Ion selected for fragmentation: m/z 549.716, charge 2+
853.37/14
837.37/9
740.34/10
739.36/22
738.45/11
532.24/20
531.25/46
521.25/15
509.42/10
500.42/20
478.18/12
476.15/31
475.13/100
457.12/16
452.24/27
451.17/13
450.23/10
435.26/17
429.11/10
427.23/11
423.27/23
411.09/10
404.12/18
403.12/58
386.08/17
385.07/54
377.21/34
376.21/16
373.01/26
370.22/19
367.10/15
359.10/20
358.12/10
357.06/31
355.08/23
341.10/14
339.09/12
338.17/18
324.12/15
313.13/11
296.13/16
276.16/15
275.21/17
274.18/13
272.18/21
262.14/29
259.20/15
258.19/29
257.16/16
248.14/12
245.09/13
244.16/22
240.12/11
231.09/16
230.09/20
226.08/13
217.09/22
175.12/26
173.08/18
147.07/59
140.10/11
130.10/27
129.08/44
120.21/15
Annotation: y(1) +K 147.07, y(3) +S(ph)P 411.09, y(7) 837.37, b(2) +FN 262.14, y(1)-H2O 129.08, y(3)-H3PO4 313.13, y(4)-H3PO4 450.23, y(7)-H3PO4 739.36, y(8)-H3PO4 853.37, y(2) or b(2)-H2O 244.16, y(7)-H3PO4 M+1 740.34
Rank 1: FNSDSHS(ph)PK (65%) or FNS(ph)DSHSPK (25%)
Source protein: Rho GTPase-activating protein 12 (Arhgap12, Q8C0D4)
Precursor neutral mass: 1097.417 Da

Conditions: Sample species: Mus musculus. Instrument of acquisition: Orbitrap Fusion Lumos. Fragment m/z values are accurate only to about 0.5.